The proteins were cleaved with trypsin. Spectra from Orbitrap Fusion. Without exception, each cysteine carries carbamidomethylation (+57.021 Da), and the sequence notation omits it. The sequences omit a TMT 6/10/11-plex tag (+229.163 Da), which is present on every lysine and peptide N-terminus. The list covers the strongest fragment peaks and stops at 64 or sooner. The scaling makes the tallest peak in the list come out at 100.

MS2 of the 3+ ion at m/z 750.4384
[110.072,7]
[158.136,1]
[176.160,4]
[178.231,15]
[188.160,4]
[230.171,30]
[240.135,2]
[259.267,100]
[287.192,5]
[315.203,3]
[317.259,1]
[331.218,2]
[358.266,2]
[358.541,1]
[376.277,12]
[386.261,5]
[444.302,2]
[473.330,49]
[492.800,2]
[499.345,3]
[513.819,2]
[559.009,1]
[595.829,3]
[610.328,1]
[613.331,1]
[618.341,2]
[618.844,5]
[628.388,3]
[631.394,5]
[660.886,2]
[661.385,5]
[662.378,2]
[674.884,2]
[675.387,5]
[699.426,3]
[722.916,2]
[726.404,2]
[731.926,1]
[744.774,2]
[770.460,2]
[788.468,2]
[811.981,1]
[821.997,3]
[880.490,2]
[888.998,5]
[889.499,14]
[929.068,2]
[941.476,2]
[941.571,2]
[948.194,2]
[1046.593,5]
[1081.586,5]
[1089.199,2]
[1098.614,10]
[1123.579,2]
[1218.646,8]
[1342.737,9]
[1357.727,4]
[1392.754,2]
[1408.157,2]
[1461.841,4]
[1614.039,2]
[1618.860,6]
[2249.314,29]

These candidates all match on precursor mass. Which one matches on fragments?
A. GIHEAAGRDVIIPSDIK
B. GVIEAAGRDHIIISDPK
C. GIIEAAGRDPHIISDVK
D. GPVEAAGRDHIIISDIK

B: GVIEAAGRDHIIISDPK.

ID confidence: 0.99
Assigned peaks: 473.330 y(2), 230.171 intact tag, 2249.314 precursor, 376.277 y(1), 1098.614 b(9), 1218.646 b(10)-17, 110.072 Imm-H, 888.998 b(15)(2+), 287.192 b(1), 1081.586 b(9)-17, 675.387 y(4), 386.261 b(2), 1461.841 b(12), 628.388 b(4), 499.345 b(3), 699.426 b(5), 880.490 b(15)-17(2+), 770.460 b(6), 358.266 a(2), 674.884 b(11)(2+), 618.341 b(10)(2+), 722.916 b(12)-17(2+), 788.468 y(5)